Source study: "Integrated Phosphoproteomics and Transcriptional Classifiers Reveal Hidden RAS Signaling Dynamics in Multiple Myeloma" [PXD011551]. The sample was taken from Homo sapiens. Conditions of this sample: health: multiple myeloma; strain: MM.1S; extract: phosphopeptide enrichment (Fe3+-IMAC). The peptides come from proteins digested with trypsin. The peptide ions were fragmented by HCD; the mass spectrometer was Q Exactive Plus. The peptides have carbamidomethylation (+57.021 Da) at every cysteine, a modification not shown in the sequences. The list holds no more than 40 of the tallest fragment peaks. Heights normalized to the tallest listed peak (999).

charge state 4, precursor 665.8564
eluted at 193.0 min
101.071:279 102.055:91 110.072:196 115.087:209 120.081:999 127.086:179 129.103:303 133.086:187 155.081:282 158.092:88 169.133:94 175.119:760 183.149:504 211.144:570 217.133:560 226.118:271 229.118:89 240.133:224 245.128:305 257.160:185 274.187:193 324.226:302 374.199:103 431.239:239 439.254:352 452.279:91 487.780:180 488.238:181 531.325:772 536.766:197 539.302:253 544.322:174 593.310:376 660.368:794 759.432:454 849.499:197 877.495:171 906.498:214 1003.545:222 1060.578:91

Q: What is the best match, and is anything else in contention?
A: RKNS(ph)APQLPLLQSSGPFVEGSIVR 99%

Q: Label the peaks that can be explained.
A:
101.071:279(imm Q) 102.055:91(imm E) 110.072:196(unknown) 115.087:209(unknown) 120.081:999(imm F) 127.086:179(internal-GP-CO) 129.103:303(unknown) 133.086:187(unknown) 155.081:282(internal-GP) 158.092:88(y1-NH3) 169.133:94(unknown) 175.119:760(y1) 183.149:504(internal-LP-CO) 211.144:570(internal-LP) 217.133:560(internal-PF-CO) 226.118:271(internal-PQ) 229.118:89(internal-VE) 240.133:224(unknown) 245.128:305(internal-PF) 257.160:185(y2-NH3) 274.187:193(y2) 324.226:302(internal-LPL) 374.199:103(unknown) 431.239:239(unknown) 439.254:352(b8-H3PO4++) 452.279:91(unknown) 487.780:180(b9-H3PO4++) 488.238:181(b8++) 531.325:772(y5) 536.766:197(b9++) 539.302:253(b5-H3PO4) 544.322:174(b10-H3PO4++) 593.310:376(b10++) 660.368:794(y6) 759.432:454(y7) 849.499:197(unknown) 877.495:171(b8-H3PO4) 906.498:214(y8) 1003.545:222(y9) 1060.578:91(y10)